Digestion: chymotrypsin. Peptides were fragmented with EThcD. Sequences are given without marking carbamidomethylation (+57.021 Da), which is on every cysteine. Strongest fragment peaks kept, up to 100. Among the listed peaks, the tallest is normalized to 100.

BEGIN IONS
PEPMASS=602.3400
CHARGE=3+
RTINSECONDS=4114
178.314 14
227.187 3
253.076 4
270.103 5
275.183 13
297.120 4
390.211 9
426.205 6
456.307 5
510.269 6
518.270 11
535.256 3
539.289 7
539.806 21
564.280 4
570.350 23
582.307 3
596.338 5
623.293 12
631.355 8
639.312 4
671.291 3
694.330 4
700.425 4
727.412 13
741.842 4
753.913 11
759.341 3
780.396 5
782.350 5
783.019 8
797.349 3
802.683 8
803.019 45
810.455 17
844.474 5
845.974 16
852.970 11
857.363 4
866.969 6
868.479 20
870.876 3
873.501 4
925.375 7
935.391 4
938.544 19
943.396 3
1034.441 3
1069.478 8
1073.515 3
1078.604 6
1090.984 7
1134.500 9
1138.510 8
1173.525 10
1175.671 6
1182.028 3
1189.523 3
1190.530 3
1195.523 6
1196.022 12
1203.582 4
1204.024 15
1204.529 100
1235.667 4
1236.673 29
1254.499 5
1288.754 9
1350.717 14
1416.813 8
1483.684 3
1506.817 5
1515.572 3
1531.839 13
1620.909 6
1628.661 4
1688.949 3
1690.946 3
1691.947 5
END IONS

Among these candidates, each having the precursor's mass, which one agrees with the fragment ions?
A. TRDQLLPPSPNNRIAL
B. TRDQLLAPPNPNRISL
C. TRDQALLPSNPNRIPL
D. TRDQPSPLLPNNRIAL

A, TRDQLLPPSPNNRIAL.

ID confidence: high, 99%
Interpreted peaks: c11 (1236.673), z5 (570.350), y10²⁺ (539.806), z8 (868.479), c8 (938.544), c14²⁺ (810.455), c15²⁺ (845.974), c12 (1350.717), z14 (1531.839), c2 (275.183), b6 (727.412), c4 (518.270), c13²⁺ (753.913), c3 (390.211), z12 (1288.754), c5 (631.355), z13 (1416.813), y10 (1078.604), z11 (1175.671), c15 iso1 (1691.947), z4 (456.307), z15²⁺ (844.474), c13 (1506.817), c11-H (1235.667), z15+H (1688.949), c15 (1690.946)